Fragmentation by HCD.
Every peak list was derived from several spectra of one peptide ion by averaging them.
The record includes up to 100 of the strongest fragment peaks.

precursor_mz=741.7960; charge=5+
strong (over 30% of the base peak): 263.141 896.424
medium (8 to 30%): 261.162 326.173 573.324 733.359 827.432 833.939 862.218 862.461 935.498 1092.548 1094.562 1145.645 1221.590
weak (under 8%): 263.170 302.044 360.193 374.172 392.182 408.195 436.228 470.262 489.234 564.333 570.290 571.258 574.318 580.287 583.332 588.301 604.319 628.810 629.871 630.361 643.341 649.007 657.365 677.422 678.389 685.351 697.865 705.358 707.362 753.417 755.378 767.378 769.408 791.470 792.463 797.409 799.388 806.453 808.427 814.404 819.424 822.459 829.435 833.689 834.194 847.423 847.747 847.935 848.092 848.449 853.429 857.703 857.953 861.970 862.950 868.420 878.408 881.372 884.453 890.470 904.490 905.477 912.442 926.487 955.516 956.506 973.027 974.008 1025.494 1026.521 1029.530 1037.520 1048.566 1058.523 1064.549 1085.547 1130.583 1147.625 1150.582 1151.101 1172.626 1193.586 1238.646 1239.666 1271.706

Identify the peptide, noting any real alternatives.
FILSNGHASMLLYSLLHLTGYDLPLEELKNFR
Estimated confidence: very high

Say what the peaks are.
261.162 [b2] | 436.228 [y3] | 564.333 [y4] | 573.324 [y9++] | 629.871 [y10++] | 649.007 [y16+++] | 677.422 [y5] | 678.389 [y11-H2O++] | 753.417 [y19+++] | 769.408 [b7] | 797.409 [y13++] | 806.453 [y6] | 822.459 [b8-H2O] | 847.935 [y14++] | 848.449 [y14++ isotope] | 904.490 [y15++] | 935.498 [y7] | 973.027 [y16++] | 1029.530 [y17++] | 1048.566 [y8] | 1058.523 [b10] | 1145.645 [y9] | 1271.706 [b23-H2O++]

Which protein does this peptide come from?
Transketolase 2 (tktB, P33570), residues 59 to 90.

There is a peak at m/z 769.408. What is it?
Assignment for m/z 769.408: b7, i.e. the first 7 residues (FILSNGH), charge 1+.

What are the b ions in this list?
b2, b7 and b10.

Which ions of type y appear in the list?
y3, y4, y5, y6, y7, y8, y9, y10, y13, y14, y15, y16, y17 and y19.